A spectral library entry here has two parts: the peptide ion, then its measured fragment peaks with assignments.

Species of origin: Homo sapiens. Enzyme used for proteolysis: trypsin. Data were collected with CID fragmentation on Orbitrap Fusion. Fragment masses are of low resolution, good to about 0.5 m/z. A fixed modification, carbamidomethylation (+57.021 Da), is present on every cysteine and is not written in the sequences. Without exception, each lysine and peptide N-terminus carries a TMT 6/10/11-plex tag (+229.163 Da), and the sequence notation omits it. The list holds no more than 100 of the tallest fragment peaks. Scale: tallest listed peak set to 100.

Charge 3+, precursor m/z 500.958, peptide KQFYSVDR
```
158.12;1
175.22;11 y1
230.17;3
273.25;2
280.27;4
294.32;4 b1^2+
344.46;3
358.36;6 b2^2+
399.96;2
417.93;7
431.95;9 b3^2+
443.23;1
444.46;1
467.53;2
473.39;2
474.63;1
476.34;2 y4
483.21;2
485.34;2
486.20;1
488.42;5
489.60;2
490.92;2
492.45;2
495.11;5 prec-H2O^3+
513.53;7 b4^2+
528.61;1
534.45;1
543.01;3
547.96;4 b5-H2O^2+
551.74;3
557.00;16 b5^2+
565.38;2
569.92;2
575.85;2
587.43;1
592.78;5
597.55;3 b6-H2O^2+
606.57;10 b6^2+
615.38;4
627.79;2
633.15;1
636.46;5
639.26;3 y5
640.38;1 y5 isotope
655.30;3
662.99;1
664.16;100 b7^2+
672.40;38
673.20;11
673.90;26
762.25;1
786.19;2
914.14;2
1169.33;2
1170.30;1
1171.23;1
1172.32;2
```
Match confidence: secure, 99%

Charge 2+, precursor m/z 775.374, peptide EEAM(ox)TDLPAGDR
```
359.33;3 b1
458.29;2
488.33;2
498.27;1
515.20;2
557.30;3
559.57;1
628.30;13 y6
629.72;2
644.11;1
653.23;2
661.68;2
686.32;5
688.45;2
711.25;1
715.76;2
717.85;3
719.26;1
721.25;3
722.27;2
724.96;2
726.55;5 y7-NH3
729.60;2
731.23;1
734.13;4
735.62;1
736.56;5
737.81;2
739.65;4
740.66;1
742.22;3
743.44;100 y7
747.10;2
748.30;4
749.43;1
750.57;1
751.52;1
752.57;1
753.17;1
754.07;4
755.27;2
756.25;1
757.42;14
758.88;5
760.22;1
761.08;1
763.10;2
764.04;2
766.34;7 prec-H2O^2+
791.05;1
791.90;1
858.30;8
877.01;3
922.16;8 b6
933.99;2
976.95;4
1000.54;1
1014.27;1
1035.19;2
1311.40;1
1375.52;2
1392.55;1
```
Match confidence: probable, 95%

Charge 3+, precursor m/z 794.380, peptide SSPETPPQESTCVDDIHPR
```
272.32;11 y2
273.25;2
323.28;4
357.49;2
391.93;2
404.36;5 b2
406.10;5
409.36;11 y3
410.32;3 y3 isotope
424.30;2
452.36;10
453.34;3
463.32;2
506.50;3
518.38;2
521.30;2
522.42;14 y4
523.47;5 y4 isotope
539.31;3
557.26;3
583.13;6
592.20;11 b9^2+
600.60;5
604.31;2
622.36;3
626.62;2
630.35;20 b4
631.57;7
635.58;4
637.45;9 y5
638.49;3 y5 isotope
665.09;3
668.39;3
676.93;3
687.16;9
688.46;3
691.29;2
703.34;7
704.38;2
711.53;3
713.35;10 b5-H2O
714.40;3 b5-H2O isotope
720.13;2
730.22;2
731.35;93 b5
732.53;35 b5 isotope
752.31;15 y6
753.39;8 y6 isotope
757.45;2
759.02;3
760.11;2
762.13;4
762.99;2
764.10;2
765.02;2
767.89;6
773.27;9
776.65;5
777.61;3
778.51;3
779.72;2
780.55;2
782.66;8
784.09;2
808.22;3
817.47;10
826.32;100 y14^2+
851.32;11 y7
852.54;6
876.70;8 y15^2+
956.59;2
1011.19;11 y8
1012.20;8 y8 isotope
1013.20;2
1014.18;4
1015.22;2
1041.73;8
1046.94;6
1053.26;5
1054.18;3
1055.89;61 b17^2+
1112.15;8
1113.16;8
1114.31;2
1129.11;7
1130.10;6
1163.21;2
1182.26;6
1183.24;5
1199.22;10
1200.27;9
1201.27;2
1243.31;2
1269.35;2
1328.37;4
1329.38;4
1370.52;2 b11
1371.47;2 b11 isotope
1553.75;4 y13
1554.75;4 y13 isotope
```
Match confidence: secure, 99%